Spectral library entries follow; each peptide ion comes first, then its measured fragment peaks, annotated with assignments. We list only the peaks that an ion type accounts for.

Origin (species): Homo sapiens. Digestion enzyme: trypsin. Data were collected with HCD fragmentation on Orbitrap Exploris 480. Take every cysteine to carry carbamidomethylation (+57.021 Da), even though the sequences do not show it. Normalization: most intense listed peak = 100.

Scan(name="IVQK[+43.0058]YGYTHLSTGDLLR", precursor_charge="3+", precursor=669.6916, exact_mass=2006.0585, data=[(1332.681,11,"y(12)"),(1112.591,14,"y(10)"),(1011.553,21,"y(9)"),(898.450,32,"y(15)²⁺ 13C"),(897.953,21,"y(15)²⁺"),(889.447,71,"y(15)-NH3²⁺"),(888.954,16,"y(15)-H2O²⁺"),(874.491,44,"y(8)"),(833.928,23,"y(14)²⁺"),(825.919,35,"y(14)-NH3²⁺ 13C"),(825.418,26,"y(14)-NH3²⁺"),(761.409,70,"y(7)"),(748.880,65,"y(13)²⁺ 13C"),(748.375,63,"y(13)²⁺"),(674.382,14,"y(6)"),(666.844,40,"y(12)²⁺"),(598.971,14,"y(15)³⁺"),(556.803,16,"y(10)²⁺"),(506.281,19,"y(9)²⁺"),(401.285,18,"y(3)"),(341.216,15,"b(3)"),(228.133,16,"internal-VQ"),(213.159,35,"b(2)"),(185.164,100,"a(2)"),(175.119,10,"y(1)"),(136.075,19,"Y immonium"),(110.071,26,"H immonium")])
Confidence: high

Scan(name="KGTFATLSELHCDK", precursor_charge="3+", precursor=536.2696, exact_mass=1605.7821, data=[(1173.550,11,"y(10)"),(1102.517,18,"y(9)"),(1048.551,10,"b(10)"),(1001.478,24,"y(8)"),(935.487,27,"b(9)"),(917.477,8,"b(9)-H2O"),(888.388,100,"y(7)"),(870.376,8,"y(7)-H2O"),(801.359,32,"y(6)"),(788.438,17,"b(8)-H2O"),(739.856,24,"y(13)²⁺"),(730.852,18,"b(13)²⁺"),(719.396,26,"b(7)"),(672.314,47,"y(5)"),(660.815,8,"y(11)²⁺"),(606.328,54,"b(6)"),(589.310,15,"b(6)-NH3"),(588.314,40,"b(6)-H2O"),(587.278,11,"y(10)²⁺"),(559.230,78,"y(4)"),(551.762,15,"y(9)²⁺"),(530.595,47,"precursor-NH3³⁺"),(530.265,22,"precursor-H2O³⁺"),(505.282,21,"b(5)"),(501.240,12,"y(8)²⁺"),(444.701,25,"y(7)²⁺"),(422.171,46,"y(3)"),(392.176,11,"y(6)-H2O²⁺"),(336.659,17,"y(5)²⁺"),(298.097,11,"internal-HC"),(280.119,18,"y(4)²⁺"),(270.146,9,"b(3)-NH3"),(201.123,15,"internal-LS"),(147.113,19,"y(1)"),(130.086,12,"y(1)-NH3"),(129.103,61,"y(1)-H2O"),(120.081,34,"F immonium"),(110.071,69,"H immonium")])
Confidence: very high